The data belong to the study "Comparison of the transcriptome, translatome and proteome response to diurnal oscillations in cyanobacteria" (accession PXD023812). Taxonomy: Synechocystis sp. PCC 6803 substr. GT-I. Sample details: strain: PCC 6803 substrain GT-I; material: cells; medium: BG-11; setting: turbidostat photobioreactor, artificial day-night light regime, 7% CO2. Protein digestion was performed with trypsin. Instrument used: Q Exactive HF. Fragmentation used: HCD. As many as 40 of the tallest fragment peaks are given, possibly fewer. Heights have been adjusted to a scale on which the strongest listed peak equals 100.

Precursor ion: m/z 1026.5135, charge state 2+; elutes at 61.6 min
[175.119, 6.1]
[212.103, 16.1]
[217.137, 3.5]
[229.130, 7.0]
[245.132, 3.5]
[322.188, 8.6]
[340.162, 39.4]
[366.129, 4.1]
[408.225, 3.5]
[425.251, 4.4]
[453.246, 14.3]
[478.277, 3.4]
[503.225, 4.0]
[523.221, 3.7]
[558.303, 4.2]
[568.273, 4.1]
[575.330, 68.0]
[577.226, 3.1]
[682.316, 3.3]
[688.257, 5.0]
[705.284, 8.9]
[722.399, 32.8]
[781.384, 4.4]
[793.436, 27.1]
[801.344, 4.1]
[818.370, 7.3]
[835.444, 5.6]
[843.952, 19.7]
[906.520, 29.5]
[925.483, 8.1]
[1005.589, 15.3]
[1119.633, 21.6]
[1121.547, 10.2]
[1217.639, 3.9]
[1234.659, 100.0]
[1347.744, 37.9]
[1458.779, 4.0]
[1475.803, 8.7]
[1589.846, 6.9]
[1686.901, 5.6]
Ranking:
1) SDYPNQIN[Deamidated]NVLAFPGVFR [fairly confident, 95%]
Calculated mass: 2051.0112 Da | Mass error: +0.6 ppm | Intensity explained: 93% | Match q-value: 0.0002 | From protein: Malic enzyme (me, P72661) | Location: 381-398 | Species: Synechocystis sp. | Measured neutral mass: 2051.012 Da | Order taken from the database: S1-D2, G15-V16
Fragment assignments: {"y1": 175.119, "PN internal": 212.103, "y2": 322.188, "PNQ internal": 340.162, "b3": 366.129, "PNQI internal": 453.246, "y4": 478.277, "YPNQ internal": 503.225, "y5-NH3": 558.303, "PNQIN[Deamidated] internal": 568.273, "y5": 575.330, "b5": 577.226, "PNQIN[Deamidated]N internal": 682.316, "b6-NH3": 688.257, "b6": 705.284, "y6": 722.399, "y7": 793.436, "b7-NH3": 801.344, "b7": 818.370, "y15-NH3 2+": 835.444, "y15 2+": 843.952, "y8": 906.520, "y16 2+": 925.483, "y9": 1005.589, "y10": 1119.633, "y11-NH3": 1217.639, "y11": 1234.659, "y12": 1347.744, "y13-NH3": 1458.779, "y13": 1475.803, "y14": 1589.846, "y15": 1686.901}